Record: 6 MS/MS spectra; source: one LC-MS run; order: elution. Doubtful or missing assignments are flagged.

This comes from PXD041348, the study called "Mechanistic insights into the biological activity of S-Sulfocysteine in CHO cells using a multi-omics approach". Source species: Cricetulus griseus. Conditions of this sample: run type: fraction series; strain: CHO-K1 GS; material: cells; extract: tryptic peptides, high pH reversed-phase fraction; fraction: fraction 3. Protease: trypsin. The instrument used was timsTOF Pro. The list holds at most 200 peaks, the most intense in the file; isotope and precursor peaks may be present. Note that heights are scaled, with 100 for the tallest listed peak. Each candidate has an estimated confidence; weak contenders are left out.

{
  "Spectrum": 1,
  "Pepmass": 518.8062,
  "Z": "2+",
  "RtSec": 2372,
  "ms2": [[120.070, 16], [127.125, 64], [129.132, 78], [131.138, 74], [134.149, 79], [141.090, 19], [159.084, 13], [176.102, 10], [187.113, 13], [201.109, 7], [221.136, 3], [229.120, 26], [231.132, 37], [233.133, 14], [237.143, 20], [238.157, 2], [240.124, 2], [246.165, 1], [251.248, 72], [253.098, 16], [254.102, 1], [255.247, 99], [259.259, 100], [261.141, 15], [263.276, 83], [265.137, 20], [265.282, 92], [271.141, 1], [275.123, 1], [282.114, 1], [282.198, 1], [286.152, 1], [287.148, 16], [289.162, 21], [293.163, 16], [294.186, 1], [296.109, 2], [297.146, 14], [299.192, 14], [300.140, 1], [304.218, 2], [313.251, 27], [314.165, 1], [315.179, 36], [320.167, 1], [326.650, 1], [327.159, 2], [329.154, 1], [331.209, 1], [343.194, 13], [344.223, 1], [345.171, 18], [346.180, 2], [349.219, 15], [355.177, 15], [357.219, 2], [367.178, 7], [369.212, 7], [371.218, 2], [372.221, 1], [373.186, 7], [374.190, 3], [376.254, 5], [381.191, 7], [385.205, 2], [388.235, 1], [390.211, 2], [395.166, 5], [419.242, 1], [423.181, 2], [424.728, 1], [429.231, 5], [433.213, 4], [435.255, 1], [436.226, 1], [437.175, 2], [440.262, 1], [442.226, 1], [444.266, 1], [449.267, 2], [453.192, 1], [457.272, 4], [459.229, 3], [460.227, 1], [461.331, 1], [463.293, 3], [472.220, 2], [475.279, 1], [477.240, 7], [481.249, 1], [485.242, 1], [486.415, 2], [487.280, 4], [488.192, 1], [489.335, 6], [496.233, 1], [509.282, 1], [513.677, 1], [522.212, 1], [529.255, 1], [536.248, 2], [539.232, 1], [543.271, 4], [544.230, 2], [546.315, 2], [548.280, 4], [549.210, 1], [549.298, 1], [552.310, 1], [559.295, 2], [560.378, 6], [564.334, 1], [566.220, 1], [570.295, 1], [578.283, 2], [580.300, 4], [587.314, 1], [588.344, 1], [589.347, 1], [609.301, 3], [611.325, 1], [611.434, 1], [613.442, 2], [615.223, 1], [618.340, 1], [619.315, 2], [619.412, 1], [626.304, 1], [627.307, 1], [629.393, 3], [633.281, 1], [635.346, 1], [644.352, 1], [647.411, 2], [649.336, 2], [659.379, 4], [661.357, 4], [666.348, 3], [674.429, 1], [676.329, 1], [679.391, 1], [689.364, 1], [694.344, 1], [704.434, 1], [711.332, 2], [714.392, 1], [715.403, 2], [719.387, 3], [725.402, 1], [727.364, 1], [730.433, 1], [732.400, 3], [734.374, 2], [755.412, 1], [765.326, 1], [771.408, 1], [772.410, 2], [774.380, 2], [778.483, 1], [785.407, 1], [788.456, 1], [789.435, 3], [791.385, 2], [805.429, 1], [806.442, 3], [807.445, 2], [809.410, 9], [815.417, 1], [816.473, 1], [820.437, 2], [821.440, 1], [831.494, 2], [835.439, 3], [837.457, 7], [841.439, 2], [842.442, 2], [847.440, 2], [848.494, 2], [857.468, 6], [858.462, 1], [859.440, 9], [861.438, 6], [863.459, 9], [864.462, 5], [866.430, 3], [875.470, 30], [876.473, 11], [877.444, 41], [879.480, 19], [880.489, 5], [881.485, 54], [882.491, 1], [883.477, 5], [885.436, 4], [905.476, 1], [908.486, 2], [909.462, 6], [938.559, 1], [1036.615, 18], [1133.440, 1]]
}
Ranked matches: {"(+304.21)-ALASTGGR": "fairly confident"}
Annotation: 127.125 (reporter ion), 129.132 (reporter ion), 131.138 (reporter ion), 134.149 (reporter ion), 289.162 (y3), 373.186 (y4-NH3), 374.190 (y4-NH3+i), 376.254 (b1), 390.211 (y4), 459.229 (y5-H2O), 477.240 (y5), 489.335 (b2), 548.280 (y6), 560.378 (b3), 619.412 (a4), 629.393 (b4-H2O), 647.411 (b4), 661.357 (y7), 730.433 (b5-H2O), 1036.615 (precursor)

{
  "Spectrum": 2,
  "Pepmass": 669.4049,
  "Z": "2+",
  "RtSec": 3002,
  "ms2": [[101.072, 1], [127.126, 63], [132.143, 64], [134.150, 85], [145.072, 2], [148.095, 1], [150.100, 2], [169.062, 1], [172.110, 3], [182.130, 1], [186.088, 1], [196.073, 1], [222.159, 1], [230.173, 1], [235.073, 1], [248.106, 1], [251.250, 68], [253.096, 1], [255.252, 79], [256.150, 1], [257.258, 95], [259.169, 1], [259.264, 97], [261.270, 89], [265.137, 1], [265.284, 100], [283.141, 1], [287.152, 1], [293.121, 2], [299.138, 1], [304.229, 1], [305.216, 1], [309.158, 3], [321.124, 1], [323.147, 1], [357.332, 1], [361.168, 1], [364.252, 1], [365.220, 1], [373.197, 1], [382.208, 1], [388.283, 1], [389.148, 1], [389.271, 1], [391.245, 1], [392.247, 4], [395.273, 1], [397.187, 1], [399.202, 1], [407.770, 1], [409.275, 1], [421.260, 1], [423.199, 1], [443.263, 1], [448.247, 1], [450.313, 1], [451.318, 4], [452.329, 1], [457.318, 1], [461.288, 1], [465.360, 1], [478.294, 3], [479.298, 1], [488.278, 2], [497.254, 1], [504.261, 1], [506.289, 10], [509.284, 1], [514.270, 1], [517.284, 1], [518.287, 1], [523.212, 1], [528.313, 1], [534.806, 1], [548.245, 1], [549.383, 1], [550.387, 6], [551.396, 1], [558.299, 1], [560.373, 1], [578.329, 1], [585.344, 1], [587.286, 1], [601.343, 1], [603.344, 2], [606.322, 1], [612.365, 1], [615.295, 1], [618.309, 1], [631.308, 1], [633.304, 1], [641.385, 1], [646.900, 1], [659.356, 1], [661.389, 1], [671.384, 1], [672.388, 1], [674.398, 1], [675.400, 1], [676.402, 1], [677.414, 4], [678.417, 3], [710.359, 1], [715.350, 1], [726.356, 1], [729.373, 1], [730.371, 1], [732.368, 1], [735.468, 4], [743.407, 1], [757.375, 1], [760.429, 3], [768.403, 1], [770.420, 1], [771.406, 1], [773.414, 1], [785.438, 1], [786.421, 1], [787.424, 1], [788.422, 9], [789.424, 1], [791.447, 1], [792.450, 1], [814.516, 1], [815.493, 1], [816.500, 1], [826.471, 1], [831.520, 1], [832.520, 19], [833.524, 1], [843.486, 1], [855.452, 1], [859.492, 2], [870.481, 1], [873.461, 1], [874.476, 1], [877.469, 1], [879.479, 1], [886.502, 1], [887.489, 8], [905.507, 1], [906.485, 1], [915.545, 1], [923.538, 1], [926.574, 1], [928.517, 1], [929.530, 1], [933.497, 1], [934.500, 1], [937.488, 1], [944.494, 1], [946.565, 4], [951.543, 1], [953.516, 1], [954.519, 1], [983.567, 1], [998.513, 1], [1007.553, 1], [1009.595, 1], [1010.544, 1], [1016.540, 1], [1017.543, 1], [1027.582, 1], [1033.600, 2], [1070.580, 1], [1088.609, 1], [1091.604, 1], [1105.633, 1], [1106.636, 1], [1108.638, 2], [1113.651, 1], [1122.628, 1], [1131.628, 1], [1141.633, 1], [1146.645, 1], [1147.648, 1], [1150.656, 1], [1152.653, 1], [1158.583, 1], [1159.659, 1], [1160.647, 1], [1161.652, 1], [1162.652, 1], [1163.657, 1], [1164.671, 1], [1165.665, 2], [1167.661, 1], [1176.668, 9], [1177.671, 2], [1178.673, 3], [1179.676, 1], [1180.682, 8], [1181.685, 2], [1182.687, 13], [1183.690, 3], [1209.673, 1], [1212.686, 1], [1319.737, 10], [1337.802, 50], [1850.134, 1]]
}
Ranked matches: {"(+304.21)-SNPGQVK(+304.21)": "fairly confident"}
Annotation: 101.072 (Q immonium), 127.126 (reporter ion), 132.143 (reporter ion), 134.150 (reporter ion), 305.216 (tag ion), 364.252 (a1), 392.247 (b1), 451.318 (y1), 478.294 (a2), 479.298 (a2+i), 488.278 (b2-H2O), 506.289 (b2), 550.387 (y2), 603.344 (b3), 735.468 (y4), 760.429 (a5), 788.422 (b5), 789.424 (b5+i), 815.493 (y5-NH3), 816.500 (y5-NH3+i), 832.520 (y5), 833.524 (y5+i), 859.492 (a6), 887.489 (b6), 929.530 (y6-NH3), 946.565 (y6), 1337.802 (precursor)

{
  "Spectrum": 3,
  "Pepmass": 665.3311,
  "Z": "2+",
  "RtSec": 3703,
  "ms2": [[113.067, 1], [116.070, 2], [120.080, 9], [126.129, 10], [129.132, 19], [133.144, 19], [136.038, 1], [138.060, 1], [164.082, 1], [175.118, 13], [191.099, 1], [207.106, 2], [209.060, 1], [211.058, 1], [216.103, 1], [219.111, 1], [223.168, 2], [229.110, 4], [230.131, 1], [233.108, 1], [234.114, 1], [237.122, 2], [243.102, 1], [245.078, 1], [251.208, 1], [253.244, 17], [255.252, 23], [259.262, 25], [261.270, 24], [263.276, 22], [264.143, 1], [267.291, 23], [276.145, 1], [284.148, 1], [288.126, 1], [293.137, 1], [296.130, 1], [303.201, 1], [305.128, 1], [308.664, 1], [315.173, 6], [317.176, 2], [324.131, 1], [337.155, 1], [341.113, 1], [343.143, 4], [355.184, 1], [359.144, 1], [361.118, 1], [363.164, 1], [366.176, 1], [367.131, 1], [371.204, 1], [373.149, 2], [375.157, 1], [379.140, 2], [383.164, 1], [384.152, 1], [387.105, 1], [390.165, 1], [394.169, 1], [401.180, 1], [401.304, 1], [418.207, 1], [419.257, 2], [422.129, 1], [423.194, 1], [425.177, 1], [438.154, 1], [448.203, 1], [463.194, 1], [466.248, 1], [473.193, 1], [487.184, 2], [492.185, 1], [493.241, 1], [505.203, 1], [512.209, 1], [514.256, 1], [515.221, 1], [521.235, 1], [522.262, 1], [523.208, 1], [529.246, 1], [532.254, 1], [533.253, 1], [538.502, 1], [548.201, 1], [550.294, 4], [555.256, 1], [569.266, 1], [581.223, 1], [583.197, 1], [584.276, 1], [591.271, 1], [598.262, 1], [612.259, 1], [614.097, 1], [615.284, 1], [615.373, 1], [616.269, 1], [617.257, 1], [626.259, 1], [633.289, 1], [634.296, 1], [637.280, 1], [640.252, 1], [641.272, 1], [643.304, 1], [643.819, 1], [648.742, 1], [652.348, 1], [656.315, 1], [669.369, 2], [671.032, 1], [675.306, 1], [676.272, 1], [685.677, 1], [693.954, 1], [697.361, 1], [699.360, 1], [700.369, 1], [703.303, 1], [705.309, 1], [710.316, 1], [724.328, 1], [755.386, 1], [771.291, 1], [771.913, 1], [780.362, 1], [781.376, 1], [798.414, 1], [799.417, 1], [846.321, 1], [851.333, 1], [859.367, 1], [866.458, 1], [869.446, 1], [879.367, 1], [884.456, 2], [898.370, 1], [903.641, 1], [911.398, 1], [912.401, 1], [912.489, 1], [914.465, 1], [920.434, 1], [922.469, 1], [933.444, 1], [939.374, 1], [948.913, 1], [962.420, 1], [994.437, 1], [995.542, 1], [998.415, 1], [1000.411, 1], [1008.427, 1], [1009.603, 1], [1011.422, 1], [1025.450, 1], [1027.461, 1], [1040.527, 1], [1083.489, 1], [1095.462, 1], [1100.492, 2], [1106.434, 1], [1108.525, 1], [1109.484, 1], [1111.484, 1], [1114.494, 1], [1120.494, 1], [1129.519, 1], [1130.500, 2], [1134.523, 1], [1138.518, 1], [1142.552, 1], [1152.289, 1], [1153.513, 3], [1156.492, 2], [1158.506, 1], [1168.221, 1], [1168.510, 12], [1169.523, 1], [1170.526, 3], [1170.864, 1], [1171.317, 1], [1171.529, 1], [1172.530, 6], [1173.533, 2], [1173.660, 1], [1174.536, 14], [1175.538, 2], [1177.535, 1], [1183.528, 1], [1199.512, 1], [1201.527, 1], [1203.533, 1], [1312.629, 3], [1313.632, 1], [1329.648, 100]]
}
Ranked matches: {"(+304.21)-NMFTNQDR": "fairly confident"}
Annotation: 120.080 (F immonium), 126.129 (reporter ion), 129.132 (reporter ion), 133.144 (reporter ion), 175.118 (y1), 401.180 (y3-NH3), 418.207 (y3), 419.257 (b1), 515.221 (y4-NH3), 550.294 (b2), 615.284 (y5-H2O), 616.269 (y5-NH3), 633.289 (y5), 656.315 (precursor-H2O²⁺), 669.369 (a3), 697.361 (b3), 780.362 (y6), 781.376 (b4-NH3), 798.414 (b4), 799.417 (b4+i), 911.398 (y7), 912.401 (y7+i), 1138.518 (b7-NH3), 1329.648 (precursor)

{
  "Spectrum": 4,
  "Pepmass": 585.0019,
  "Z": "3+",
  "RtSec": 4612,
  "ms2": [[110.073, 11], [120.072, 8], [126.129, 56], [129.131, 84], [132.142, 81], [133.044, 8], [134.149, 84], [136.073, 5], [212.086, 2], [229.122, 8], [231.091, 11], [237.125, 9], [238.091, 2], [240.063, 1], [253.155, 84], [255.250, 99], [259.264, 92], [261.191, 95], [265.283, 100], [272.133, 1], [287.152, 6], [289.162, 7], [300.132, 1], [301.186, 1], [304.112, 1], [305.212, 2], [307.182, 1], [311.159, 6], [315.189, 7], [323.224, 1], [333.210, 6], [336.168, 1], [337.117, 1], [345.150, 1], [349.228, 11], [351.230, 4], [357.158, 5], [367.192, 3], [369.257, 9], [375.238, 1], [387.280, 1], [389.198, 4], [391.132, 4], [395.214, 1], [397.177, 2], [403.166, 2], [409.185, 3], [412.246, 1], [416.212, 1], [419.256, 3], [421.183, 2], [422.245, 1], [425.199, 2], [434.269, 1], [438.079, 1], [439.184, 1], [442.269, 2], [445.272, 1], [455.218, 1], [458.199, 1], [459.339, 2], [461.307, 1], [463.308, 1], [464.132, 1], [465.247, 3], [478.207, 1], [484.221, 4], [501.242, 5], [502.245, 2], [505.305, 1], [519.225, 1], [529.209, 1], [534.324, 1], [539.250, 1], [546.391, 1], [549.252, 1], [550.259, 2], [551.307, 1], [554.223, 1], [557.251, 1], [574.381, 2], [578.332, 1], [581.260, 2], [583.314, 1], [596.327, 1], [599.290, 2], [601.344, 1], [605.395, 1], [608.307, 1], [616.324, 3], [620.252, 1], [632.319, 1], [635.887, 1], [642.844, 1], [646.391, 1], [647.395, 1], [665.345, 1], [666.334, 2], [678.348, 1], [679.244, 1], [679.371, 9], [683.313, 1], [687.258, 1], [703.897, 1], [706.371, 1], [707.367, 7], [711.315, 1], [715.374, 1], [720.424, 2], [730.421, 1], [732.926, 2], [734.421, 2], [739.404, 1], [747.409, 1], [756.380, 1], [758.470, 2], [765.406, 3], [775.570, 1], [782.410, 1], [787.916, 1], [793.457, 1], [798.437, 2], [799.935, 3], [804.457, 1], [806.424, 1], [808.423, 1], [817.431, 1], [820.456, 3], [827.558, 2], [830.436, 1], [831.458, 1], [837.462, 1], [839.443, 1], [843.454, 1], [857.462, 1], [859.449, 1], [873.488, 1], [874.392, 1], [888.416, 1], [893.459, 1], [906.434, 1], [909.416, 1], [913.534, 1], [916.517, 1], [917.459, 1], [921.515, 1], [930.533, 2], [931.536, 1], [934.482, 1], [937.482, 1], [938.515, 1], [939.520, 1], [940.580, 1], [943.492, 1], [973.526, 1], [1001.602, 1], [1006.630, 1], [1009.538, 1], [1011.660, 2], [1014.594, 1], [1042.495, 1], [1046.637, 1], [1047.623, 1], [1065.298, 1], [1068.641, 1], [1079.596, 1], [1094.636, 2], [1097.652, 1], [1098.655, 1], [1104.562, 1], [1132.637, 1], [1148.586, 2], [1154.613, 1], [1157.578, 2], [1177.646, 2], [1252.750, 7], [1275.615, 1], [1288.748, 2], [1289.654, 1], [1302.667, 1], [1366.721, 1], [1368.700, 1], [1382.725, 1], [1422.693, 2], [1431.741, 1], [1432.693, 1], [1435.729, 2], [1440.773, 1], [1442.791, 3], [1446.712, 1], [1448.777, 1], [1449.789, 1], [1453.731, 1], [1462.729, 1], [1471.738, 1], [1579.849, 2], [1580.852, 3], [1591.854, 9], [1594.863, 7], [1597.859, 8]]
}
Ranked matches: {"(+304.21)-C(+57.02)LELK(+304.21)PDNR": "fairly confident"}
Annotation: 126.129 (reporter ion), 129.131 (reporter ion), 132.142 (reporter ion), 133.044 (C(cam) immonium), 134.149 (reporter ion), 272.133 (y2-NH3), 289.162 (y2), 305.212 (tag ion), 465.247 (b1), 484.221 (y4-NH3), 501.242 (y4), 502.245 (y4+i), 578.332 (b2), 635.887 (y8-H2O²⁺), 679.371 (a3), 707.367 (b3), 732.926 (b7²⁺), 820.456 (b4), 916.517 (y5-NH3), 1046.637 (y6), 1252.750 (b5), 1288.748 (y8)

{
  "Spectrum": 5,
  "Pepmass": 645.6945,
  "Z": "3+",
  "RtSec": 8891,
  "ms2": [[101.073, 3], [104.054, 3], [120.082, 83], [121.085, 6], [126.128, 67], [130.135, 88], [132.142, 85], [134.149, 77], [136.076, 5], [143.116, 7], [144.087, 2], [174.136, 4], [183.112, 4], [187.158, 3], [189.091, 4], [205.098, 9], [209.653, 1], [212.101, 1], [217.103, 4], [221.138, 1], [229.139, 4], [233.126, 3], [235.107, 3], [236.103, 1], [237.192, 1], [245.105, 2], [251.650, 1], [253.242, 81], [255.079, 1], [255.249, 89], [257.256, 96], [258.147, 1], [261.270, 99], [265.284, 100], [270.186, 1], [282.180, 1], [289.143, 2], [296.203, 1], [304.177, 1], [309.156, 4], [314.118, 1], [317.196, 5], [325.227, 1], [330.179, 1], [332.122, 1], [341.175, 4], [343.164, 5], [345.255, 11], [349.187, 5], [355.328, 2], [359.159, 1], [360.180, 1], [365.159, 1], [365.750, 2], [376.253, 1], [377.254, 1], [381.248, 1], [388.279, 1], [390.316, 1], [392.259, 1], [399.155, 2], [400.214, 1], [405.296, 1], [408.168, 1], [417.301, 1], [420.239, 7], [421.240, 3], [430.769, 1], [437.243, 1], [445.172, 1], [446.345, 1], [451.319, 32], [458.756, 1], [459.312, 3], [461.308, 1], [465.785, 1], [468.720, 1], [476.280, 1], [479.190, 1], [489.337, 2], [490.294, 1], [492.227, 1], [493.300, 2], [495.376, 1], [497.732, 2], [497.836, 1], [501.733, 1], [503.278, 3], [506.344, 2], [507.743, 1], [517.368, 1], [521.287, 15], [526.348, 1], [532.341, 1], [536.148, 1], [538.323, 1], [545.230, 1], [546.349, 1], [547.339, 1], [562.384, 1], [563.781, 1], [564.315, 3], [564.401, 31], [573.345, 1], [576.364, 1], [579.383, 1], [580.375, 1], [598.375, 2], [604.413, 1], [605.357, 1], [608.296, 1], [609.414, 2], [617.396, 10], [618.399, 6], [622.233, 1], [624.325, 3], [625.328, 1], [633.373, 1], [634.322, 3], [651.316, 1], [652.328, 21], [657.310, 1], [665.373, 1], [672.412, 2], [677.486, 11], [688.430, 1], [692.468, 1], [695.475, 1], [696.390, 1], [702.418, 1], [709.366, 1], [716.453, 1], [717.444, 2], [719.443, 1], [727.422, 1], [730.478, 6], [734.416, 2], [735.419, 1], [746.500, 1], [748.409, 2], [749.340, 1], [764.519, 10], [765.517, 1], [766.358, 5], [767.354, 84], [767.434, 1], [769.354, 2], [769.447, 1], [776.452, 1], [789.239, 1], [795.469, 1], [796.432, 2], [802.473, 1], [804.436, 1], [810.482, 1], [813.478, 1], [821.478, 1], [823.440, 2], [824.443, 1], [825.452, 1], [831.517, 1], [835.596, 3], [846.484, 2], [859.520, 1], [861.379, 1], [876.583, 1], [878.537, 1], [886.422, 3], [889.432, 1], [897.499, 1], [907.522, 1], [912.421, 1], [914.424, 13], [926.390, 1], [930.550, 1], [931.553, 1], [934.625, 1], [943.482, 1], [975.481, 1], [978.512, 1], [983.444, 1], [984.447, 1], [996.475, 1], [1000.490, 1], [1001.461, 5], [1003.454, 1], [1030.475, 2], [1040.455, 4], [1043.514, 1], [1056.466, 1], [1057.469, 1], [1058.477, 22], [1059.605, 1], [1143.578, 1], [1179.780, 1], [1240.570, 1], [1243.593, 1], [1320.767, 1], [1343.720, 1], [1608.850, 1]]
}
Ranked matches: {"(+304.21)-DTMDFSGLSLIK(+304.21)": "confident"}
Annotation: 104.054 (M immonium), 120.082 (F immonium), 121.085 (F immonium+i), 126.128 (reporter ion), 130.135 (reporter ion), 132.142 (reporter ion), 134.149 (reporter ion), 420.239 (b1), 421.240 (b1+i), 451.319 (y1), 503.278 (b2-H2O), 521.287 (b2), 564.401 (y2), 633.373 (y9-H2O²⁺), 634.322 (b3-H2O), 652.328 (b3), 677.486 (y3), 749.340 (b4-H2O), 764.519 (y4), 765.517 (y4+i), 767.354 (b4), 886.422 (a5), 914.424 (b5), 934.625 (y6), 983.444 (b6-H2O), 984.447 (b6-H2O+i), 1001.461 (b6), 1030.475 (a7), 1058.477 (b7), 1240.570 (b9-H2O)

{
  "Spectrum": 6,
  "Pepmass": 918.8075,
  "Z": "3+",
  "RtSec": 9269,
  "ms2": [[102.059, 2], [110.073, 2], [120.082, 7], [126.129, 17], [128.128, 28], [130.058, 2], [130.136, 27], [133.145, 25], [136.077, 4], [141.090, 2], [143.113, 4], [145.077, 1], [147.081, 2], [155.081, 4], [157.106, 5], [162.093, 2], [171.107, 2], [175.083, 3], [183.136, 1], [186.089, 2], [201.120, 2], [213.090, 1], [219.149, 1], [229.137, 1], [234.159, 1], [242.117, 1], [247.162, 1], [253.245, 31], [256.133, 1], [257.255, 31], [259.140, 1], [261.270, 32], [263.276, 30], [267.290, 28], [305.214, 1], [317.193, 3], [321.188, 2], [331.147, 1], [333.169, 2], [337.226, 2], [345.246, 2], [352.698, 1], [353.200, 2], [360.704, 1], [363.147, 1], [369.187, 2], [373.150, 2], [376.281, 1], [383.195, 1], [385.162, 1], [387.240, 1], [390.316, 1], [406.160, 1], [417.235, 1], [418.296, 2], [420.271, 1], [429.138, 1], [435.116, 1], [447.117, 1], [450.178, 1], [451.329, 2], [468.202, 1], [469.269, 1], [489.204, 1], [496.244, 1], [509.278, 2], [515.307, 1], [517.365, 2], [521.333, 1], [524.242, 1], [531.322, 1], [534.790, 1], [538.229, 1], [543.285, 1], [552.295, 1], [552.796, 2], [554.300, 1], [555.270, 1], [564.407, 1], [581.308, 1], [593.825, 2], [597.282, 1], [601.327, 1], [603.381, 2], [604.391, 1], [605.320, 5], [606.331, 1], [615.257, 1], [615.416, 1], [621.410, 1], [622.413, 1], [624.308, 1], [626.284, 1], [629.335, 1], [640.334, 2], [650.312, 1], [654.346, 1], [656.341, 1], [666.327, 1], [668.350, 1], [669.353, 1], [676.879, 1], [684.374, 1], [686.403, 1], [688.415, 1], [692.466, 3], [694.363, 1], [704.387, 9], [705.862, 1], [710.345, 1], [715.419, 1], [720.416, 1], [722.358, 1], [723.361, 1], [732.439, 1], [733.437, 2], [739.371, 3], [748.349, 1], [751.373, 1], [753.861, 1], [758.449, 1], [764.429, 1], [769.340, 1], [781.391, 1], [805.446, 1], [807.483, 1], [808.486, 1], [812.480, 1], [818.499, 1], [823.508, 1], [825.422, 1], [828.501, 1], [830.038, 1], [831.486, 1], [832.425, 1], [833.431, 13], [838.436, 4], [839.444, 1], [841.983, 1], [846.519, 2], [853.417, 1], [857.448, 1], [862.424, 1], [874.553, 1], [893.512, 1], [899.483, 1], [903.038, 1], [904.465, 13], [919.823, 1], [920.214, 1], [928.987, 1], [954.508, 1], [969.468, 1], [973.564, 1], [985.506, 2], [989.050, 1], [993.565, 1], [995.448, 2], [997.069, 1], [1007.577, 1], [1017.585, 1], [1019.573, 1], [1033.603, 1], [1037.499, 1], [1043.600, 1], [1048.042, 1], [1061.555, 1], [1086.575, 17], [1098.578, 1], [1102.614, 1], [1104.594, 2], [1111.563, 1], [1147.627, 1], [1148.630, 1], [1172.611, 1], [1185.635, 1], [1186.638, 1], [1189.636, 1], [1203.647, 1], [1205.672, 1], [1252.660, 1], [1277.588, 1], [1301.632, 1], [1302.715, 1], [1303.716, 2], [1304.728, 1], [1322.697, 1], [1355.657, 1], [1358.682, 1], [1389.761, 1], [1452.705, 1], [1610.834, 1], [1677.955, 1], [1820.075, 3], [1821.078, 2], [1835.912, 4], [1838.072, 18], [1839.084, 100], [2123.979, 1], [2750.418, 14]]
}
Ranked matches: {"(+304.21)-GGGEVEALSVVPSGQQGLAVFTSSSS": "tentative"}
Annotation: 120.082 (F immonium), 126.129 (reporter ion), 128.128 (reporter ion), 130.136 (reporter ion), 133.145 (reporter ion), 305.214 (tag ion), 450.178 (y5-H2O), 605.320 (b4), 615.257 (y6), 704.387 (b5), 833.431 (b6), 904.465 (b7), 1086.575 (b9-H2O), 1104.594 (b9), 1185.635 (b10-H2O), 1186.638 (b10-H2O+i), 1203.647 (b10), 1302.715 (b11), 1303.716 (b11+i), 1304.728 (b11+2i), 1452.705 (y15)